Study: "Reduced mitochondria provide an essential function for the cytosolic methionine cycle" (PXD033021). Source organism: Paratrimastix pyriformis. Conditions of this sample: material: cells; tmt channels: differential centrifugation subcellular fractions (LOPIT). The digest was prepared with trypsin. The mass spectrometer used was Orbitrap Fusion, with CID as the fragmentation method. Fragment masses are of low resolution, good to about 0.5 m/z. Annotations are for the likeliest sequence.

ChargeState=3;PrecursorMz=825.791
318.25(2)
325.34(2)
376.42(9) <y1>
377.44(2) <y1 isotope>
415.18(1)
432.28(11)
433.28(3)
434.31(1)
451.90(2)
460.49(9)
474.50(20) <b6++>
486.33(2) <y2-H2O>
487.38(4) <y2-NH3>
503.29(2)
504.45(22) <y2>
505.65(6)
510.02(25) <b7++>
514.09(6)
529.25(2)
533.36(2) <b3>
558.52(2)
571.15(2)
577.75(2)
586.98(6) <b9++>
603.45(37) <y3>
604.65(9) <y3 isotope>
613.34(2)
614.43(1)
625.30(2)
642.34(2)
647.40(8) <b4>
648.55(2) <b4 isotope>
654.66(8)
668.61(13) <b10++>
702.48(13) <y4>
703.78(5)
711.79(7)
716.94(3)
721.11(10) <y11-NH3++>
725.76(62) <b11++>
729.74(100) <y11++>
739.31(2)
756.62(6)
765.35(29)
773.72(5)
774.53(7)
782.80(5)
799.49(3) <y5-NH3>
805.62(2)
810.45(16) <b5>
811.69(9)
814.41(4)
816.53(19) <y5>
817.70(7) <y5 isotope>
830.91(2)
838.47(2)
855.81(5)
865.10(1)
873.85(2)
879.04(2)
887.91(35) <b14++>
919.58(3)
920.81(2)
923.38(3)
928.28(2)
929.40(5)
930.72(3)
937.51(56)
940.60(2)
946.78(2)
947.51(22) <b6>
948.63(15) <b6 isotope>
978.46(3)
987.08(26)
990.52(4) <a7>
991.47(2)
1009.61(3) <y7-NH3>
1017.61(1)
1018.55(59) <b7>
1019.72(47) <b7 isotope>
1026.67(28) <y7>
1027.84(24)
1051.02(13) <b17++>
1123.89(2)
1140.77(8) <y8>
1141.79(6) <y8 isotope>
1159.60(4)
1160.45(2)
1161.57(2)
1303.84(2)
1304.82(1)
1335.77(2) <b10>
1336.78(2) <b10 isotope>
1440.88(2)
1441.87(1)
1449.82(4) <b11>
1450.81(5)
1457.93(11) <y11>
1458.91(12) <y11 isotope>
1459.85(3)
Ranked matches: {"[TMT6plex]-FGVNYHAPGYNPLNVVQK[TMT6plex]": "99%"}
Modifications: a TMT 6/10/11-plex tag on the N-terminus and a TMT 6/10/11-plex tag on K18 | Elemental formula: C110[13C]8H177N27[15N]2O29 | Explained intensity: 67% | Backbone bonds with an ion: 13 of 17 | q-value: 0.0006 | Source protein: Dolichyl-diphosphooligosaccharide--protein glycosyltransferase 48 kDa subunit (PAPYR_4005, A0ABQ8UM99) | Taxon: Paratrimastix pyriformis | Residues the ladder does not order: F1-V3, P8-G9, P12-L13